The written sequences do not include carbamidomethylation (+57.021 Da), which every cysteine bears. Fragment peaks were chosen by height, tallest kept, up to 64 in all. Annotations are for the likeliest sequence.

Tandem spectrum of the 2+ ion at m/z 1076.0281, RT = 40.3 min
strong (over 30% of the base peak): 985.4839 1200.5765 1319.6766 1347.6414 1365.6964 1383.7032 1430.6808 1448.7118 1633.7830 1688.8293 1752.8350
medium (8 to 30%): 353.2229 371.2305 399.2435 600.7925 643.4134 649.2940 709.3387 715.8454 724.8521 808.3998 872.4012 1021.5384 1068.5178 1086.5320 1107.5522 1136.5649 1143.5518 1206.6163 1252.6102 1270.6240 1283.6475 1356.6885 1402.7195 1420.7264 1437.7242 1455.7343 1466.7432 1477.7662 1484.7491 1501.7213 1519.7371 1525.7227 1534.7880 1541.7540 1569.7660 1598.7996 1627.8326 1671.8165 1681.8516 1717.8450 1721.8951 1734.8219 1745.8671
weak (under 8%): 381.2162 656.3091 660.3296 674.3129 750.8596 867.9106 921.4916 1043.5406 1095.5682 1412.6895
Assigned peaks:
1752.8350  y16
1107.5522  b10
1270.6240  b11
1383.7032  b12
1484.7491  b13
1541.7540  b14
1598.7996  b15
1745.8671  b16
649.2940  y7-H2O
1688.8293  y16-CH4SO
1734.8219  y16-H2O
867.9106  y16-H2O 2+
381.2162  b4-H2O
1206.6163  b11-CH4SO
1252.6102  b11-H2O
1365.6964  b12-H2O
1466.7432  b13-H2O
1477.7662  b14-CH4SO
1534.7880  b15-CH4SO
709.3387  int. PIVM(ox)HD
Peptide candidates:
#1 ELGVPIVM(ox)HDYLTGGFTANT - 0.85
Modifications: oxidation on M8 | Monoisotopic mass: 2150.0354 Da | Mass error: +2.9 ppm | Bond coverage: 8 of 19 | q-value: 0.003 | Measured neutral mass: 2150.042 Da | Order taken from the database: E1-V4, P5-D10, T17-T20

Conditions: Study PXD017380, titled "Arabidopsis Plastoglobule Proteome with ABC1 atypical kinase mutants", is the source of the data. Sample organism: Arabidopsis thaliana. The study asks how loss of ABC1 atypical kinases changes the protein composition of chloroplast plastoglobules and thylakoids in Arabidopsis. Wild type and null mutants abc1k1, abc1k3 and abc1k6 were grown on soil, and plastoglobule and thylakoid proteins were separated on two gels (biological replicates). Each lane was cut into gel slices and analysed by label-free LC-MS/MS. Conditions of this sample: strain: Col-0; time: 2.5 weeks growth; medium: soil, 16 hour photoperiod. Proteolysis was carried out with trypsin. MS instrument: Q Exactive.